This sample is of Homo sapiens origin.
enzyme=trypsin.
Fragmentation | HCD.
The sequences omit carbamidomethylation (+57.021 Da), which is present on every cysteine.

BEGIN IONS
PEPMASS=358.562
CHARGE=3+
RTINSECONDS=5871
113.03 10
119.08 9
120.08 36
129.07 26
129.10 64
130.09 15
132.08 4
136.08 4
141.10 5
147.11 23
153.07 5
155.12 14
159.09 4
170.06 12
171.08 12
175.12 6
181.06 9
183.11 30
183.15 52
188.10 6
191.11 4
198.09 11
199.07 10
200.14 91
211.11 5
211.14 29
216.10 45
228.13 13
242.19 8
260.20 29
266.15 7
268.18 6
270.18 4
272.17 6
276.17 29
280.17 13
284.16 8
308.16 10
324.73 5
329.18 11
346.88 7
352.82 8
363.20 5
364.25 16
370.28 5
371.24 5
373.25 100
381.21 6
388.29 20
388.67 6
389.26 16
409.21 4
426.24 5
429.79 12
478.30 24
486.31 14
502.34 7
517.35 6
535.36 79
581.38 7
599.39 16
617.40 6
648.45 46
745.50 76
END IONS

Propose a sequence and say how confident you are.
TNLPIFKLK - almost certain, 99%

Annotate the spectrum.
120.08	F immonium
129.10	y1-H2O
130.09	y1-NH3
147.11	y1
183.15	LP-CO internal
188.10	a2
198.09	b2-H2O
199.07	b2-NH3
200.14	NL-CO internal
211.14	LP internal
216.10	b2
228.13	NL internal
242.19	y2-H2O
260.20	y2
268.18	y4^2
276.17	FK internal
324.73	y5^2
329.18	b3
370.28	y3-H2O
373.25	y6^2
388.29	y3
389.26	IFK internal
409.21	b4-NH3
426.24	b4
429.79	y7^2
478.30	y8-NH3^2
486.31	PIFK internal
502.34	IFKL internal
517.35	y4-H2O
535.36	y4
599.39	PIFKL internal
648.45	y5
745.50	y6

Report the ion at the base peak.
The signal at m/z 373.25 corresponds to y6^2, namely the last 6 residues (PIFKLK), charge 2+.

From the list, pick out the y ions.
y1, y2, y3, y4, y5, y6 and y7.

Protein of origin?
Sorting nexin-3 (SNX3, O60493), residues 55 to 63; the same sequence is also encoded elsewhere (other genes: 1).

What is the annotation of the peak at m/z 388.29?
m/z 388.29 is identified as y3, representing the last 3 residues (KLK), charge 1+.